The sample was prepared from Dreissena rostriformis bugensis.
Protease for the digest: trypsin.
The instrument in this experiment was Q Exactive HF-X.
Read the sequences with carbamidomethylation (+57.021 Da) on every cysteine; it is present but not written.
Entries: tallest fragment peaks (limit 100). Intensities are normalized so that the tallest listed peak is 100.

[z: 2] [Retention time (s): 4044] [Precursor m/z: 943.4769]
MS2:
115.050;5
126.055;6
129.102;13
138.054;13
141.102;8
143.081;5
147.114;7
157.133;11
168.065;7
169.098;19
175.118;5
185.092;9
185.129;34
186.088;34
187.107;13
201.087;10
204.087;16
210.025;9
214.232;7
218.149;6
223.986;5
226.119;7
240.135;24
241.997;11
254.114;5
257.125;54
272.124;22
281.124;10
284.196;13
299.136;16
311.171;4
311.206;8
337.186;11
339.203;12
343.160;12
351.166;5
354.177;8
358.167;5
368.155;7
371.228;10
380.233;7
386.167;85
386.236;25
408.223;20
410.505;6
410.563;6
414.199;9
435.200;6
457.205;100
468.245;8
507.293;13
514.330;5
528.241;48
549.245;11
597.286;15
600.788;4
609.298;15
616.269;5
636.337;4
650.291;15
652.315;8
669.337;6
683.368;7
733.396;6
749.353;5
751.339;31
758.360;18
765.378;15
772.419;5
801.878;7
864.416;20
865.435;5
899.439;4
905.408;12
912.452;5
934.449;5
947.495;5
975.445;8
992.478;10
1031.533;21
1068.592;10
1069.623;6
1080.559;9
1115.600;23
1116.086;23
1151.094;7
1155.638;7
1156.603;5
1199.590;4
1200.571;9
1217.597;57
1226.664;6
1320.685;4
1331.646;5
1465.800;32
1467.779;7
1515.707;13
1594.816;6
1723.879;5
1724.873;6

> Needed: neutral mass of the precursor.
A neutral mass of 1884.939 Da follows from (m/z − 1.00728) × 2.

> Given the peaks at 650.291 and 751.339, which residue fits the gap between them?
Here the gap is 101.048, a match for threonine (T) with its residue mass of 101.048.

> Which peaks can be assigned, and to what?
129.10  y1-H2O
147.11  y1
157.13  a2
185.13  b2
254.11  internal SPS-H2O
272.12  internal SPS
281.12  internal PSN-H2O
284.20  b3
299.14  internal PSN
354.18  internal PQQ
371.23  b4
386.17  internal SPSN
435.20  y3
549.25  y4
600.79  y10-NH3 2+
609.30  y10 2+
650.29  y5
749.35  y13-H2O 2+
751.34  y6
758.36  y13 2+
801.88  y14 2+
864.42  y7
899.44  y16-NH3 2+
975.45  y8-NH3
992.48  y8
1199.59  y10-H2O
1200.57  y10-NH3
1217.60  y10
1320.69  b13-NH3
1331.65  y11
1515.71  y13

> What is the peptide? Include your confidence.
* ALVSPSNPQQLTTNCQK, confident

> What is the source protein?
General vesicular transport factor p115 (DPMN_035638, A0A9D4M7N3, Dreissena polymorpha), residues 293 to 309.

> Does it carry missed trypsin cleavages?
None.